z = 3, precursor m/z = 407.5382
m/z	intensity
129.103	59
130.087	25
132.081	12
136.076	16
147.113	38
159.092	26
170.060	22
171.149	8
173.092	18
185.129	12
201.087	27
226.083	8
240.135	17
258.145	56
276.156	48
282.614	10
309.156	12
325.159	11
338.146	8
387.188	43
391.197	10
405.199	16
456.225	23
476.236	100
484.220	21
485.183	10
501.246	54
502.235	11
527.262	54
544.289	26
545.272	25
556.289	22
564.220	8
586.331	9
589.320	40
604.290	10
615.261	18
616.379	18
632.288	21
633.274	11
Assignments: 129.103 is y1-H2O | 130.087 is y1-NH3 | 147.113 is y1 | 173.092 is int. AE-CO | 185.129 is int. LA | 201.087 is int. AE | 226.083 is int. D[Dehydrated]Q | 258.145 is y2-H2O | 276.156 is y2 | 387.188 is y3-H2O | 405.199 is y3 | 476.236 is y4 | 484.220 is b4-NH3 | 501.246 is b4 | 589.320 is y5 | 604.290 is a5 | 615.261 is b5-NH3 | 632.288 is b5
Top candidate: KFD[Dehydrated]QMLAEEK (75%)

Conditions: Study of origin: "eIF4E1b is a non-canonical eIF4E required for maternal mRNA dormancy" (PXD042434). Biological source: Danio rerio. Digestion: trypsin. The fragmentation method was HCD.